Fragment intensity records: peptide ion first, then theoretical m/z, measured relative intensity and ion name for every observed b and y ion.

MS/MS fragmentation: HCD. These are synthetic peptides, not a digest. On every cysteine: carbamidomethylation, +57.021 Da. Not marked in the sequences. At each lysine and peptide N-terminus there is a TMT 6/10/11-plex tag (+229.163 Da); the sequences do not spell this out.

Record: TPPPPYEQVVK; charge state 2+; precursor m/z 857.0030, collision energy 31
331.218   39 (b1),
376.276   8 (y1),
428.271   1 (b2),
475.344   7 (y2),
546.319   2 (y7^2+),
574.413   3 (y3),
594.845   38 (y8^2+),
643.371   24 (y9^2+),
691.898   100 (y10^2+),
702.471   5 (y4),
831.514   3 (y5),
994.577   1 (y6),
1011.535   2 (b7),
1091.630   8 (y7),
1139.593   1 (b8),
1188.683   27 (y8),
1238.662   2 (b9),
1285.735   18 (y9),
1337.730   2 (b10),
1382.788   40 (y10)

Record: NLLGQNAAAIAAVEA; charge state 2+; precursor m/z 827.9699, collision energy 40
219.098   4 (y2),
344.213   16 (b1),
457.297   36 (b2),
570.381   100 (b3),
627.403   28 (b4),
755.461   60 (b5),
869.504   36 (b6),
940.541   32 (b7),
1011.578   40 (b8),
1082.616   68 (b9),
1195.700   4 (b10)

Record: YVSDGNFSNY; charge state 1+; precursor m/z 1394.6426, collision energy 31
393.234   64 (b1),
492.302   48 (b2),
579.334   21 (b3),
694.361   100 (b4),
751.382   18 (b5),
865.425   59 (b6),
1012.494   28 (b7),
1099.526   16 (b8),
1213.569   17 (b9)

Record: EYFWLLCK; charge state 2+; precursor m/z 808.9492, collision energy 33
359.213   96 (b1),
376.276   49 (y1),
522.276   79 (b2),
536.306   91 (y2),
649.390   94 (y3),
669.345   100 (b3),
762.474   74 (y4),
855.424   83 (b4),
948.554   65 (y5),
968.508   80 (b5),
1081.592   43 (b6),
1095.622   42 (y6),
1241.623   10 (b7),
1258.686   38 (y7)

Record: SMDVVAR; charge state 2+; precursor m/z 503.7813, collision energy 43
175.119   74 (y1),
246.156   8 (y2),
317.202   11 (b1),
345.224   4 (y3),
444.293   47 (y4),
448.243   8 (b2),
559.320   5 (y5),
563.270   100 (b3),
662.338   39 (b4),
690.360   4 (y6),
761.406   11 (b5)

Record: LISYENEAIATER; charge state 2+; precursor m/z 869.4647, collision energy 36
175.119   53 (y1),
304.162   6 (y2),
343.254   100 (b1),
405.209   5 (y3),
456.338   33 (b2),
476.246   8 (y4),
543.370   15 (b3),
589.330   3 (y5),
660.367   13 (y6),
706.434   7 (b4),
789.410   2 (y7),
835.476   11 (b5),
903.453   9 (y8),
949.519   6 (b6),
1032.496   4 (y9),
1078.562   6 (b7),
1149.599   7 (b8),
1195.559   2 (y10),
1262.683   1 (b9),
1282.591   4 (y11)

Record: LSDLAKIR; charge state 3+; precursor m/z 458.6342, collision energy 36
175.119   33 (y1),
288.203   4 (y2),
323.234   1 (y3^2+),
343.254   8 (b1),
358.753   3 (y4^2+),
415.295   100 (y5^2+),
430.286   5 (b2),
472.808   2 (y6^2+),
516.324   13 (y7^2+),
543.850   53 (b6^2+),
545.313   72 (b3),
600.392   19 (b7^2+),
645.461   1 (y3),
658.397   13 (b4),
716.498   2 (y4),
729.434   5 (b5),
829.582   2 (y5),
944.609   1 (y6),
1031.641   5 (y7)

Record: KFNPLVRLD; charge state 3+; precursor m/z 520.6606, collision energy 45
247.129   5 (y2),
294.218   13 (b1^2+),
367.752   13 (b2^2+),
403.230   5 (y3),
424.773   100 (b3^2+),
473.300   16 (b4^2+),
502.298   7 (y4),
529.842   30 (b5^2+),
579.376   13 (b6^2+),
615.382   7 (y5),
712.435   23 (y6),
826.478   5 (y7),
848.539   3 (b3),
973.547   6 (y8)

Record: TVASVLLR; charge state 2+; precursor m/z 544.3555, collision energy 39
175.119   100 (y1),
288.203   7 (y2),
331.218   23 (b1),
401.287   5 (y3),
430.286   14 (b2),
500.355   2 (y4),
501.323   16 (b3),
587.388   7 (y5),
588.355   49 (b4),
658.425   17 (y6),
687.424   60 (b5),
757.493   18 (y7),
800.508   41 (b6),
913.592   9 (b7)